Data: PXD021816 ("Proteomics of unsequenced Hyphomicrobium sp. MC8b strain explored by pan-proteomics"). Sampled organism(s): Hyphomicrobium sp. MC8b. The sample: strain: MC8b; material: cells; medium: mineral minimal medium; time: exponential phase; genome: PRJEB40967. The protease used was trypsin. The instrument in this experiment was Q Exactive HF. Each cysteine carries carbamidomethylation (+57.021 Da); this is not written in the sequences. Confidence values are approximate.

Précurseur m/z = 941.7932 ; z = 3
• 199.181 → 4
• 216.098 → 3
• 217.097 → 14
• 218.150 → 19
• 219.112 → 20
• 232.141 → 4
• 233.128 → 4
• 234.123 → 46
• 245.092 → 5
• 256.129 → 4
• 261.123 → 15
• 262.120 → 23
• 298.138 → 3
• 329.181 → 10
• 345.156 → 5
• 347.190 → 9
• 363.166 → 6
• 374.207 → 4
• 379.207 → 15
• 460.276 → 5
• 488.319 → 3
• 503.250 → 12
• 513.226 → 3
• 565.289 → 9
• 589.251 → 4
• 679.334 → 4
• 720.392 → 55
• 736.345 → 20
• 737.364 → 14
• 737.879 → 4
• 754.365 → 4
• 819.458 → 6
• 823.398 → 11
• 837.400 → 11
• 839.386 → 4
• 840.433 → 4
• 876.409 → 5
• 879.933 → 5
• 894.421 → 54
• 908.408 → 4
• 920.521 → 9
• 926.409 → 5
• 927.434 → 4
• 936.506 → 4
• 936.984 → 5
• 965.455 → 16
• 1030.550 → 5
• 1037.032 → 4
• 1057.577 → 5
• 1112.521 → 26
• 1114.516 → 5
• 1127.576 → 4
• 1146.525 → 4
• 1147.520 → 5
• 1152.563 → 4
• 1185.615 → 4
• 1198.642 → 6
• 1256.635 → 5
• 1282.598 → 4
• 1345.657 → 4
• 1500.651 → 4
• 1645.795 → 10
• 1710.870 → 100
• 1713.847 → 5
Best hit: NFTNCDSLLIGDKCGAHTVPYIEAK, 0.90
Modifications: only the fixed ones | Calculated mass: 2822.3368 Da | Error: +7.4 ppm | Share of listed intensity explained: 37% | Bonds covered: 14 of 24 | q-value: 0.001 | Measured neutral mass: 2822.358 Da | Residues the ladder does not order: N1-F2, N4-L8, G11-K13, G15-A16, P20-Y21, A24-K25
Ion assignments:
m/z 218.150: y2
m/z 234.123: a2
m/z 245.092: b2-NH3
m/z 262.120: b2
m/z 329.181: y3-H2O
m/z 345.156: b3-H2O
m/z 347.190: y3
m/z 363.166: b3
m/z 374.207: int PYI
m/z 460.276: y4
m/z 503.250: int PYIE
m/z 720.392: y6
m/z 819.458: y7
m/z 823.398: y15^2
m/z 839.386: b15-H2O^2
m/z 879.933: y16^2
m/z 920.521: y8
m/z 936.506: y17^2
m/z 1057.577: y9
m/z 1185.615: y11
m/z 1345.657: y12
m/z 1645.795: y15